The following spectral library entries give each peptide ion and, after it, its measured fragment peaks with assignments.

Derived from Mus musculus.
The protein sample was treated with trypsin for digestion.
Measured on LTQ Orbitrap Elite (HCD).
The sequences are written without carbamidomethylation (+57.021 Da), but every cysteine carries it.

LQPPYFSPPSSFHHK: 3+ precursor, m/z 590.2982
120.0805, 17.82 imm. F
129.1020, 20.39 y1-H2O
131.1177, 26.73
136.0754, 18.48 imm. Y
147.1126, 13.05 y1
172.1149, 6.92
173.1282, 7.20
175.1188, 13.57
178.2868, 19.96
185.1647, 15.48
201.1237, 6.60
208.0964, 8.44
217.1367, 38.70
225.1235, 17.68 b2-NH3
233.1285, 8.54
240.1344, 8.13
242.1496, 39.26 b2
245.1312, 10.25
258.1450, 9.83
261.1231, 8.51
266.1614, 10.10 y2-H2O
284.1712, 15.93 y2
343.2333, 9.32
360.1590, 28.98
371.2301, 6.69
408.1902, 6.31 PYF internal
468.7390, 14.65 y8²⁺
469.2348, 6.90
492.2918, 8.76
503.9143, 6.42
504.2523, 20.24
509.9183, 21.95 y13³⁺
554.3116, 6.06
574.2675, 10.28
575.2887, 35.91
592.2768, 26.81 PPYFS internal
622.7905, 8.69
625.8369, 10.82
655.3270, 6.30 y5
683.3510, 9.86
688.3724, 19.15
691.3198, 6.99
691.8256, 7.57
697.3173, 26.51
700.8314, 8.49
715.8477, 8.94 y12²⁺
716.3499, 10.50 y12²⁺ iso1
742.3641, 10.27 y6
755.3647, 13.06 y13-H2O²⁺
763.3658, 19.65
764.3725, 100.00 y13²⁺
778.4198, 5.99
810.3990, 18.15
819.4206, 11.58
819.9099, 7.52
839.4156, 19.80 y7
886.5241, 6.81
934.4407, 39.92
936.4619, 28.76 y8
966.4910, 9.67
980.5038, 13.38
1023.5020, 11.96 y9
1067.5367, 18.32
1244.5764, 16.06
Confidence in the match: very high, 99%

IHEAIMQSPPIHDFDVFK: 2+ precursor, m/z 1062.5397
129.0930, 6.15
129.1023, 40.31 y1-H2O
136.0756, 7.12
141.9513, 6.19
147.1126, 13.60 y1
159.0919, 10.11
166.0600, 10.24
175.1191, 29.97
178.2719, 17.81
178.2916, 100.00
226.1195, 11.13
234.1229, 13.09
242.1883, 9.69
246.1279, 9.76
251.1506, 37.66 b2
294.1822, 13.37 y2
298.1385, 8.58
333.1900, 9.91
343.1620, 10.40
366.1403, 13.55
373.1367, 10.08
380.1937, 30.15 b3
389.1825, 12.30
420.2243, 8.17
437.2520, 29.72
451.2305, 45.35 b4
511.6161, 8.13
514.2241, 8.49
556.2480, 8.78
564.3146, 31.24 b5
569.2583, 11.57
610.2899, 9.99
618.2821, 13.41
677.8882, 8.88
695.3595, 15.10 b6
770.3694, 12.32 y6
822.3837, 9.27
823.4028, 15.13 b7
826.4253, 14.13
827.4517, 10.75
849.4474, 91.61
851.4419, 10.37
899.4026, 10.79
907.4350, 10.92 y7
910.4427, 10.18 b8
977.5403, 38.86
1012.4821, 11.37
1053.5154, 16.58 parent-H2O²⁺
1054.0303, 18.24 parent-NH3²⁺
1076.6093, 26.88
1117.5471, 12.32 y9
1207.6503, 17.57
1208.6448, 19.59
1214.6238, 45.89 y10
1242.6250, 11.10
1242.9399, 10.95
1301.6385, 17.74 y11
1336.6819, 19.19 b12-H2O
1437.7405, 42.45
1546.7822, 11.60
1547.7780, 16.84
1548.7279, 14.39
1551.8500, 13.99
1560.7646, 19.33 y13
Confidence in the match: high, 90%

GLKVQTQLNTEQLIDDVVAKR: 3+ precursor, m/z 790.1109
120.0808, 13.91
127.0867, 11.20
129.1024, 100.00
136.0759, 11.65
143.1184, 13.94 a2
147.1129, 13.23
175.0907, 12.17
175.1193, 23.77 y1
178.2790, 44.96
178.2991, 18.81
186.1236, 10.40
187.1441, 9.66
197.1277, 8.12
215.1402, 7.73
228.1338, 9.17 VQ internal
230.1142, 11.11 QT internal
230.1513, 8.64
246.1278, 10.24
269.1620, 14.74
359.2039, 7.95
374.2528, 20.04 y3
398.2775, 18.46 b4
458.2667, 12.04 y8²⁺
473.3218, 13.79 y4
526.3366, 13.47 b5
537.3181, 67.25
572.3920, 17.90 y5
577.3080, 8.65
597.8300, 8.55 b11-H2O²⁺
662.3524, 13.26 b12-NH3²⁺
687.4203, 21.23 y6
688.4058, 8.23
707.4225, 20.02
733.4147, 13.24 y19³⁺
755.4463, 12.34 b7
765.3955, 7.99
784.4415, 9.67 parent-NH3³⁺
802.4478, 70.38 y7
808.4727, 24.30
915.5312, 64.62 y8
917.5111, 12.70
921.5531, 13.02
922.5277, 9.94
938.5096, 9.67
939.4598, 7.92
977.0139, 8.47
978.5087, 9.25
986.5209, 12.60
1025.5260, 8.18
1028.6151, 34.83 y9
1035.5745, 15.18 y18²⁺
1047.5114, 8.05
1094.5826, 11.43
1095.6008, 13.97
1115.5164, 14.60
1139.6490, 9.85 y10-NH3
1156.6525, 20.12
1157.6713, 10.53
1183.6523, 13.26
1212.6707, 7.75 b11
1214.6182, 8.07
1285.7246, 15.16 y11
1323.6786, 8.22
1368.7623, 10.83 y12-H2O
Confidence in the match: very high, 99%

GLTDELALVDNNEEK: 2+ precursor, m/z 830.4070
120.0810, 10.77
129.1020, 52.15 y1-H2O
136.0756, 29.65
143.1178, 37.25 a2
147.1129, 16.71 y1
169.1333, 10.05
171.1123, 20.72 b2
175.1188, 17.98
178.2881, 53.52
185.1646, 15.22 LV-CO internal
213.1598, 10.99 LV internal
215.1386, 13.08 LT internal
217.0815, 24.68 TD internal
217.1365, 25.60
243.1341, 12.22 EL internal
245.0766, 19.15 DE internal
245.1321, 12.58
254.1496, 11.45 b3-H2O
258.1438, 10.17 y2-H2O
272.1615, 13.66 b3
276.1629, 30.42
346.1246, 33.26 TDE internal
358.1603, 17.92 DEL internal
369.1772, 16.60 b4-H2O
387.1869, 20.53 b4
427.2651, 17.86
441.1965, 9.64
459.2073, 13.00 LTDE internal
480.2119, 12.05
488.2375, 13.12 a5
491.2339, 12.52
498.2165, 20.00 b5-H2O
516.2296, 18.57 b5
519.2418, 15.18 y4
530.2440, 12.49
587.2604, 11.55
629.3091, 9.65 b6
633.2835, 39.72 y5
682.3435, 15.36 b7-H2O
700.3521, 22.25 b7
708.3736, 11.94
708.8771, 13.12
748.3105, 85.99 y6
785.4249, 10.43
788.4631, 12.92
796.4178, 30.92
813.4342, 12.48 b8
847.3763, 79.08 y7
925.4590, 25.70
927.4557, 10.40
960.4629, 100.00 y8
1031.4987, 94.58 y9
1033.0312, 15.43
1033.5249, 25.81
1038.5459, 34.15
1074.5338, 9.74
1144.5814, 41.55 y10
1252.6531, 11.73
1273.6412, 11.25
1308.6367, 31.06
1384.6954, 10.66
1385.6804, 13.80
1388.6522, 11.95 y12
1416.7443, 10.56
Confidence in the match: very high, 99%

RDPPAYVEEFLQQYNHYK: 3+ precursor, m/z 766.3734
120.0809, 17.57 imm. F
129.1022, 11.93 y1-H2O
136.0757, 10.12 imm. Y
147.1125, 4.07 y1
159.0914, 3.06
173.1284, 7.51
175.1190, 5.63
178.2889, 7.93
183.1491, 39.79
187.1440, 31.71
201.1232, 6.57
211.1439, 15.82
215.1388, 8.69
229.1188, 3.81
242.1501, 2.85
258.1094, 3.19
272.1372, 2.84 b2
326.1710, 10.34
350.6738, 2.78 b6²⁺
371.1918, 3.20
400.2071, 2.96 b7²⁺
464.7289, 5.01 b8²⁺
498.2173, 6.90
526.2589, 4.96
529.2518, 4.14 b9²⁺
537.2791, 4.54 b5
618.7973, 3.27
650.3052, 3.91
659.3076, 100.00
673.3347, 7.64
700.3393, 13.32 b6
704.3544, 2.92
724.3377, 3.97 y5
752.3589, 7.99
756.8697, 2.58
757.3807, 3.93
792.8818, 2.55
799.4019, 5.36 b7
820.3962, 13.83
835.3761, 2.71 y6-NH3
852.3937, 6.02 y6
865.4384, 5.07
917.9680, 2.86
918.4584, 3.63
928.4503, 4.93 b8
932.4857, 4.97
935.4197, 3.43
963.4298, 3.91 y7-NH3
979.5286, 3.30
980.4542, 7.48 y7
986.4485, 2.76
992.4447, 13.24
1048.0255, 5.53
1057.4911, 10.96 b9
1093.5304, 4.06 y8
1099.5240, 3.53
1107.4659, 61.08
1145.0156, 2.66
1162.6040, 3.03
1203.5553, 4.28
1204.5626, 9.40 b10
1220.5516, 11.93
1240.6077, 3.11 y9
1317.6045, 32.03
Confidence in the match: very high, 99%